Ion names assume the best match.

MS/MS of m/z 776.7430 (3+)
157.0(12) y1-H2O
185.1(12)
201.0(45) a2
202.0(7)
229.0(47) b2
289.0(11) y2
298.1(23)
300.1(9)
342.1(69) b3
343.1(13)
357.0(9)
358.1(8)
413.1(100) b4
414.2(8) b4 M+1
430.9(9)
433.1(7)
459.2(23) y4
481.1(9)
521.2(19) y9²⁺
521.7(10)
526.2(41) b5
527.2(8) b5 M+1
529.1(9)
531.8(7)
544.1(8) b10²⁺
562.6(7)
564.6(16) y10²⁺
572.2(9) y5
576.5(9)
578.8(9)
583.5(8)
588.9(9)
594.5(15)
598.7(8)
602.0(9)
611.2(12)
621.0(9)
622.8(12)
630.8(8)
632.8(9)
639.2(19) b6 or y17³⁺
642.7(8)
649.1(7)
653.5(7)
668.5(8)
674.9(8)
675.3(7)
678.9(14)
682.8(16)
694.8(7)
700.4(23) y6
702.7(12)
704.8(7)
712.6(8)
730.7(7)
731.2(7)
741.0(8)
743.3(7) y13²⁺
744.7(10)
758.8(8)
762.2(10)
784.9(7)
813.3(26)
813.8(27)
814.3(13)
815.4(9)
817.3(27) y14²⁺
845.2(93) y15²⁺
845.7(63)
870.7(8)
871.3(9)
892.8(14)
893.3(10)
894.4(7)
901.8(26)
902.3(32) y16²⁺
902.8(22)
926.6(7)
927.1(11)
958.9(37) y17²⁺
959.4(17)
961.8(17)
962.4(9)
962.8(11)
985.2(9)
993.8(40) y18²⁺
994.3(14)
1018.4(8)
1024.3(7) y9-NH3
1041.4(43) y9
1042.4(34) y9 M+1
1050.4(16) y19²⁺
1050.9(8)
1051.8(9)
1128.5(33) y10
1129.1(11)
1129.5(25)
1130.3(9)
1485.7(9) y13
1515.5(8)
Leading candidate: DIIAILGM[Oxidation]DELSPEDKLAVNR [99%]
PTMs: oxidation on M8 | Calculated mass: 2327.2043 Da | Error: +1.2 ppm | Share of listed intensity explained: 50% | Cleavages seen: 14 of 20 | From protein: ATP synthase subunit beta (atpD, Q0K5M7) | Taxon: Cupriavidus necator | Neutral mass: 2327.207 Da

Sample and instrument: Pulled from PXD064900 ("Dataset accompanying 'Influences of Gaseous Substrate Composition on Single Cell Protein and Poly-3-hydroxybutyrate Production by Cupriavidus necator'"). Biological source: Cupriavidus necator H16. Recorded for this sample: strain: H16 (ATCC 17699); material: cell pellet; medium: defined minimal medium DSM 55 modified. Protease: trypsin. Instrument used: Orbitrap Fusion Lumos. Expect fragment mass errors of up to 0.5 m/z.